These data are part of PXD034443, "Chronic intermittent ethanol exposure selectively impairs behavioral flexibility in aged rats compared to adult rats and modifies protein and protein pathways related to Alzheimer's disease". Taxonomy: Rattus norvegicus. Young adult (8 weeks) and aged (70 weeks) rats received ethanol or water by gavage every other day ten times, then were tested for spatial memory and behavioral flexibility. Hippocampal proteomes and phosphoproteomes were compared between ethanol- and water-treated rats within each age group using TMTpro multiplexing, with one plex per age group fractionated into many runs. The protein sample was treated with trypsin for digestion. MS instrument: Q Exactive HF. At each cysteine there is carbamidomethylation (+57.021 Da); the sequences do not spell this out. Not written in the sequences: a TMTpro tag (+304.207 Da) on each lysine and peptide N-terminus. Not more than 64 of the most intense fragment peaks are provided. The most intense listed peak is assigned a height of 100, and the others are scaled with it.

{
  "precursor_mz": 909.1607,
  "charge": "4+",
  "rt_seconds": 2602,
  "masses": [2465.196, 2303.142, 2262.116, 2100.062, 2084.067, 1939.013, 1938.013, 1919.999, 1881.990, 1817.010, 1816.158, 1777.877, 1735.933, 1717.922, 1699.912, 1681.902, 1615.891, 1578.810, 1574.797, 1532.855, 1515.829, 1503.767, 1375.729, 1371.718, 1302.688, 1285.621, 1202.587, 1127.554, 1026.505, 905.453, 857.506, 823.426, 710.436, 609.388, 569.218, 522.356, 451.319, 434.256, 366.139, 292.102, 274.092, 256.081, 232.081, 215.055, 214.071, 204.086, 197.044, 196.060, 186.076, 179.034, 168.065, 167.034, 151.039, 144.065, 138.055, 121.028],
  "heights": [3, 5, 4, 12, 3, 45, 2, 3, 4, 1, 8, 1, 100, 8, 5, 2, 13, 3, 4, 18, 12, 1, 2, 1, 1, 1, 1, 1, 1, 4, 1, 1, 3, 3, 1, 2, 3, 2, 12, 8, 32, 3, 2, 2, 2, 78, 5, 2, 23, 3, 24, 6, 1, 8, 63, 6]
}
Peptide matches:
- EQN[Glycan:HexNAc5Hex4Fuc1NeuAc1]FTSAK	high, 90%
Modified residues: an N-glycan of composition HexNAc5Hex4Fuc1NeuAc1 on N3
Formula: C136[13C]14H243N19[15N]4O78
Calculated monoisotopic mass: 3632.6106 Da
Error: +0.8 ppm
Intensity explained: 76%
Backbone bonds with an ion: 6 of 7
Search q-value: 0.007
Protein: Leukocyte surface antigen CD47 (Cd47, P97829)
Location: 78-85
Protein's organism: Rattus norvegicus
Measured neutral mass: 3632.614 Da
Annotated peaks: y1+ = 451.319, y2+ = 522.356, y3+ = 609.388, y4+ = 710.436, y5+ = 857.506, b1+ = 434.256, b4+ = 823.426, ox HexNAc fragment = 138.055, ox HexNAc fragment = 144.065, ox HexNAc-2H2O = 168.065, ox HexNAc-H2O = 186.076, ox HexNAc = 204.086, ox NeuAc-H2O = 274.092, ox NeuAc = 292.102, ox HexHexNAc = 366.139, Y0+ = 1532.855, Y1+ = 1735.933, Y1+Fuc+ = 1881.990, Y2+ = 1939.013